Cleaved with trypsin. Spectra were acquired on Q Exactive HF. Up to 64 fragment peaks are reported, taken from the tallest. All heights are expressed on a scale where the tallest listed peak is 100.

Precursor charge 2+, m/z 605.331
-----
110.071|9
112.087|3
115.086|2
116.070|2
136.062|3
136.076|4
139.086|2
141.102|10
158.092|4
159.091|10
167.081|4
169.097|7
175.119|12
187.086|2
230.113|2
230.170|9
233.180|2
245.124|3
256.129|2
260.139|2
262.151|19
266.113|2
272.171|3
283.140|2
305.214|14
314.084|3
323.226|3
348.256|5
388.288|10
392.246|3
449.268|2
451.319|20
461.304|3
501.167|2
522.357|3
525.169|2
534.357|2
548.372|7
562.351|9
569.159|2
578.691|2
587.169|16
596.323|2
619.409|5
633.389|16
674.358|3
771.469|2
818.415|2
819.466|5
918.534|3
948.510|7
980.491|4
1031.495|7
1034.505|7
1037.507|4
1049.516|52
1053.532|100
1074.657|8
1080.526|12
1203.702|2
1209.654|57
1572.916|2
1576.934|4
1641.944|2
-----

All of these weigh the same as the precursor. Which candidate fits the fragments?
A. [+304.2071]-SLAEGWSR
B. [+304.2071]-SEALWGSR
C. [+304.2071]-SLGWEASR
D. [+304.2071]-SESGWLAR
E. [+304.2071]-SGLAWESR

[+304.2071]-SGLAWESR, listed as E.

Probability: 99%
Identified fragments: 175.119 [y1], 262.151 [y2], 818.415 [y7], 392.246 [b1], 449.268 [b2], 562.351 [b3], 633.389 [b4], 819.466 [b5], 948.510 [b6], 158.092 [y1-NH3], 245.124 [y2-NH3], 534.357 [a3], 596.323 [p-H2O^2], 1209.654 [p], 112.087 [immonium R-NH3], 159.091 [immonium W], 305.214 [intact tag]